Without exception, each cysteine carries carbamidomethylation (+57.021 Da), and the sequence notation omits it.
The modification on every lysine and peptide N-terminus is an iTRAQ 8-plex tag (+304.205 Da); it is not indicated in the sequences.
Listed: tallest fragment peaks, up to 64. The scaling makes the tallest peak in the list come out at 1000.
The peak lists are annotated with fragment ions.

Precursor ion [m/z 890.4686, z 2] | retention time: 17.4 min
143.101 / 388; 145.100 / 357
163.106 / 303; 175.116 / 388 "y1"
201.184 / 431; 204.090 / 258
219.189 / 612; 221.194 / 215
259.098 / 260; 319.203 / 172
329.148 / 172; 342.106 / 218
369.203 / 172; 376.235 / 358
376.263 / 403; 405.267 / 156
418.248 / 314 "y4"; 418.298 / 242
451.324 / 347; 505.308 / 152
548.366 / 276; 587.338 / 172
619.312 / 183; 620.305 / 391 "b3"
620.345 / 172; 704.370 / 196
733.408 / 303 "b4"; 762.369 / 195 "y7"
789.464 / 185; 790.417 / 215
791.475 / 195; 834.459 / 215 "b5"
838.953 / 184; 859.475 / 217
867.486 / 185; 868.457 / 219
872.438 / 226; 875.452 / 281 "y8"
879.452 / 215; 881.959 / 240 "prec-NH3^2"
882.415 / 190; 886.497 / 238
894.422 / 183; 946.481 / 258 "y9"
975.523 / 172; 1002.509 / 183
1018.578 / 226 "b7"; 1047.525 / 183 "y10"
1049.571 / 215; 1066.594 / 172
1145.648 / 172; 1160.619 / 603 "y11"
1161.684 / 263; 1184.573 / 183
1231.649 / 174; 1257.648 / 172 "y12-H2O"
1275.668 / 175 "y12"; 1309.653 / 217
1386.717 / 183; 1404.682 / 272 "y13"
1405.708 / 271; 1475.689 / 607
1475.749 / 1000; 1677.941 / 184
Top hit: AEDITAINTESGVR (99%)
PTMs: only the fixed ones
Precursor mass error: -5.1 ppm
Order not shown by the fragments: N8-E10, S11-V13

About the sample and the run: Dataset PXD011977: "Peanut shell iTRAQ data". Biological source: Arachis hypogaea. Recorded for this sample: run type: fraction series; material: shell; extract: high-pH reversed-phase peptide fraction; itraq channels: mixed treatment conditions. The digest was prepared with trypsin. Data acquired on TripleTOF 5600.